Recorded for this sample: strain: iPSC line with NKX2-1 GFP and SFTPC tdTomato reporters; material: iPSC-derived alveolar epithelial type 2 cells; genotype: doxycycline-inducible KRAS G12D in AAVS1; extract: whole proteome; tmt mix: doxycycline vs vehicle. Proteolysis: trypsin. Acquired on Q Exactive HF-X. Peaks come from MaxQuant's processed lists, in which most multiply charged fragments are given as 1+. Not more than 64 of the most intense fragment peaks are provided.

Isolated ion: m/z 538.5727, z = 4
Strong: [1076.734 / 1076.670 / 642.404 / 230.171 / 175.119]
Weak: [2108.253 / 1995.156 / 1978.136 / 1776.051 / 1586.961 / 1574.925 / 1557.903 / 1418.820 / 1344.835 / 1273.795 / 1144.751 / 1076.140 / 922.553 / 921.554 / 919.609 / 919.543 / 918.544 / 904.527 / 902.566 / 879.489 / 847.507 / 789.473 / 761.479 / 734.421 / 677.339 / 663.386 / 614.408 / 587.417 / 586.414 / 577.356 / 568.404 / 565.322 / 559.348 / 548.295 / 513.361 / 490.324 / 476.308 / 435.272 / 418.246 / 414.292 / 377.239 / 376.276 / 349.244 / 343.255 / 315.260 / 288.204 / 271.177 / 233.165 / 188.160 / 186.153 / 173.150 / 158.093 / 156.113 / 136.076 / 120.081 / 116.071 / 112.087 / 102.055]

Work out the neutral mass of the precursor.
In daltons, 2150.262, from (m/z − 1.00728) × 4.

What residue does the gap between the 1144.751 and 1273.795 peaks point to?
The gap equals 129.044 and corresponds to glutamate (E), which has a residue mass of 129.043.

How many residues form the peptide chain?
Residue count: 14.

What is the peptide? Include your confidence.
(+229.16)-FVTPLK(+229.16)EALEAYRR
Estimated confidence: very strong

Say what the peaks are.
- 175.119: y1
- 565.322: y4
- 1574.925: y11
- 377.239: b1
- 476.308: b2
- 577.356: b3
- 1144.751: b6
- 1273.795: b7
- 1344.835: b8
- 1586.961: b10
- 158.093: y1-NH3
- 548.295: y4-NH3
- 677.339: y5-NH3
- 1557.903: y11-NH3
- 559.348: b3-H2O
- 349.244: a1
- 1076.140: p++
- 568.404: int. PLK(+229.16)
- 102.055: imm. E
- 112.087: imm. R-NH3
- 120.081: imm. F
- 136.076: imm. Y
- 230.171: intact tag